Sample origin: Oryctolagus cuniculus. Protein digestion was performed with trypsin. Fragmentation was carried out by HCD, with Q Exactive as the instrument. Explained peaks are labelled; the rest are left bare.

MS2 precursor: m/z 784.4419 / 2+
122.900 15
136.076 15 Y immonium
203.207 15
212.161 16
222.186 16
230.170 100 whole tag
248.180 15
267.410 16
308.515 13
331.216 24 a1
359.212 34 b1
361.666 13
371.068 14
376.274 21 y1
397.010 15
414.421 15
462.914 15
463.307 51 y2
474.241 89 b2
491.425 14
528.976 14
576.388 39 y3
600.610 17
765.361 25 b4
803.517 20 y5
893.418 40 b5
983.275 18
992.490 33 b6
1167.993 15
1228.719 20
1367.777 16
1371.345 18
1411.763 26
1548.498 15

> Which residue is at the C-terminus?
The residue is lysine (K).

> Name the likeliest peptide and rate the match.
#1 (tmt)-EDYQQVLSK(tmt), probability 99%

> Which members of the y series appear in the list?
y1, y2, y3 and y5.

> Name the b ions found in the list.
b1, b2, b4, b5 and b6.

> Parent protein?
Mitochondrial peptide methionine sulfoxide reductase (MSRA, G1SJJ9), residues 175 to 183.